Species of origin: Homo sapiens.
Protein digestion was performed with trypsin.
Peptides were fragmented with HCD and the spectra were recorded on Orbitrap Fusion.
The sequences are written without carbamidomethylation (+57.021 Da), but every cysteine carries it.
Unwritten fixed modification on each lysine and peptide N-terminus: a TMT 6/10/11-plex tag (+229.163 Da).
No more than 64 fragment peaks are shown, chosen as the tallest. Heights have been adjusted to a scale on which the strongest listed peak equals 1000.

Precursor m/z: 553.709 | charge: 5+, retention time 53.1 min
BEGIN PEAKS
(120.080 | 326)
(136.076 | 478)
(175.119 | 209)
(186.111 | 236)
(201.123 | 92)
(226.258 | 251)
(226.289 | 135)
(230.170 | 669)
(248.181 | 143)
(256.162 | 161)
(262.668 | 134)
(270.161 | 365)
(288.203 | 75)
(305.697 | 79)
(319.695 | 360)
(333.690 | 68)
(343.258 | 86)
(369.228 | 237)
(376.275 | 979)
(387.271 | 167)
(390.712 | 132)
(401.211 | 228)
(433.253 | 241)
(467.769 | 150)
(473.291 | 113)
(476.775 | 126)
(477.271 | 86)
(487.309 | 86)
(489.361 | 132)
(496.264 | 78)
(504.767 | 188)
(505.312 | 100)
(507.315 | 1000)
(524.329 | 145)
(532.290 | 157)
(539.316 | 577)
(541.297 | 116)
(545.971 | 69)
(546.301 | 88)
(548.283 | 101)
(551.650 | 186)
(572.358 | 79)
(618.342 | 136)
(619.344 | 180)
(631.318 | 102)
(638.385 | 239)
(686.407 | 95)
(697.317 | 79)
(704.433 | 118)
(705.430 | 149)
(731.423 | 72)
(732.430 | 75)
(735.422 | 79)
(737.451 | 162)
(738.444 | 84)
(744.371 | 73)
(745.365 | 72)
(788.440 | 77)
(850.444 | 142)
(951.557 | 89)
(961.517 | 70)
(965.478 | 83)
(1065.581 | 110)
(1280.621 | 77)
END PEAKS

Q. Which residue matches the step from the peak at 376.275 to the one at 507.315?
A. Between the peaks lies a gap of 131.040, matching methionine (M), for which the residue mass is 131.040.

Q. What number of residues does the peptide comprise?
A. Peptide length = 18 residues.

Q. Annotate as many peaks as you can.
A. imm Y at 136.076, whole tag at 230.170, b(3)^2 at 270.161, b(4)^2 at 319.695, b(5)^2 at 369.228, y(1) at 376.275, b(6)^2 at 433.253, b(7)-H2O^2 at 467.769, DK internal at 473.291, b(7)^2 at 476.775, y(2) at 507.315, b(8)-H2O^2 at 532.290, b(3) at 539.316, b(8)^2 at 541.297, y(7)-NH3^2 at 548.283, b(11)^3 at 551.650, VDK internal at 572.358, b(4) at 638.385, y(4) at 735.422, b(5) at 737.451, y(16)^3 at 788.440, y(5) at 850.444

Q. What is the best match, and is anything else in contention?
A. ATHVVQSEVDKYVDDIMK - 0.99

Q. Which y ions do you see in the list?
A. y1, y2, y4, y5 and y16.

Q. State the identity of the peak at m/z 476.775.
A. The ion at m/z 476.775 is b(7)^2, corresponding to the first 7 residues (ATHVVQS), charge 2+.